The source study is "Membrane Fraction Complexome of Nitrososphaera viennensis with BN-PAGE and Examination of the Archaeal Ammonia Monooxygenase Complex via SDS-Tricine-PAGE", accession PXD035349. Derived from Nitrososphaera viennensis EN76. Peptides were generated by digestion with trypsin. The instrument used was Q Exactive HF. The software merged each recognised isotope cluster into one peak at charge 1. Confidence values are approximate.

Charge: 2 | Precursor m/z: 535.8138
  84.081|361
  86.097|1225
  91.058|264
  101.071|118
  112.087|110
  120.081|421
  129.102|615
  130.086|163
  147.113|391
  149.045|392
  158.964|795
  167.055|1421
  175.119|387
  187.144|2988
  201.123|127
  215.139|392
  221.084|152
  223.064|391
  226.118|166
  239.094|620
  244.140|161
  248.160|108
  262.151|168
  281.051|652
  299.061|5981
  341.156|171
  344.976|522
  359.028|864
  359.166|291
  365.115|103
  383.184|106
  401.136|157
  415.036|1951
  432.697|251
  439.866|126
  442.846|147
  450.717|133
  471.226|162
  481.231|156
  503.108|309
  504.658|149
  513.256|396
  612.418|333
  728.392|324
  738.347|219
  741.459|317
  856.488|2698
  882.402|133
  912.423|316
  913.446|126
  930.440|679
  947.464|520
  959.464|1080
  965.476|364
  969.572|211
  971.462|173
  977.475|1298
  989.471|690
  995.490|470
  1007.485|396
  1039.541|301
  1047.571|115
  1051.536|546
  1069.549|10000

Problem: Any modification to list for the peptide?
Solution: No, nothing to report.

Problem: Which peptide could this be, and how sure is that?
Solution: {"TIDELRPVK": "99%"}

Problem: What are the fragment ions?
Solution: 147.113 = y1 | 612.418 = y5 | 741.459 = y6 | 856.488 = y7 | 969.572 = y8 | 215.139 = b2 | 728.392 = b6 | 129.102 = y1-H2O | 130.086 = y1-NH3 | 187.144 = a2 | 84.081 = K-NH3 immonium | 86.097 = L/I immonium | 112.087 = R-NH3 immonium

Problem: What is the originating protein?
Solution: Exosome complex component Rrp41 (ecx1, A0A060HEZ9), residues 19 to 27.

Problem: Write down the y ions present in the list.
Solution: y1, y5, y6, y7 and y8.